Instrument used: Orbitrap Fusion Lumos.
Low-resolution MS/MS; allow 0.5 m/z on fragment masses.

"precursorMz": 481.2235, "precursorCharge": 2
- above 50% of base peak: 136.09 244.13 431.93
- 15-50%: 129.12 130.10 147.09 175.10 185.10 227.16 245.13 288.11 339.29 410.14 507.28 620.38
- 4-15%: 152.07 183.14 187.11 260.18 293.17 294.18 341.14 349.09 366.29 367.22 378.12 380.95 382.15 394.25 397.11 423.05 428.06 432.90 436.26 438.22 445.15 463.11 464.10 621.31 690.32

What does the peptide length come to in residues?
Residue count: 8.

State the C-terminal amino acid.
Lysine (K).

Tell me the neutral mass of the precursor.
Mass (neutral) 960.432 Da, computed as (m/z − 1.00728) × 2.

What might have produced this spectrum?
IDQPPS(+79.97)PK
Confidence in the match: 0.99

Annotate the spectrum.
y1 (147.09), y2 (244.13), y6^2+ (367.22), y1-18 (129.12), y1-17 (130.10), y2-17 (227.16), y4-98 (410.14), y5-98 (507.28), b3-18 (339.29), b4-18 (436.26), b6-98 (620.38), p-98^2+ (431.93), b6-98 M+1 (621.31)

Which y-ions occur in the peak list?
y1, y2 and y6.

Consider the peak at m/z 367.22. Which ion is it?
The peak at m/z 367.22 is assigned to y6^2+, which represents the last 6 residues (QPPSPK), charge 2+.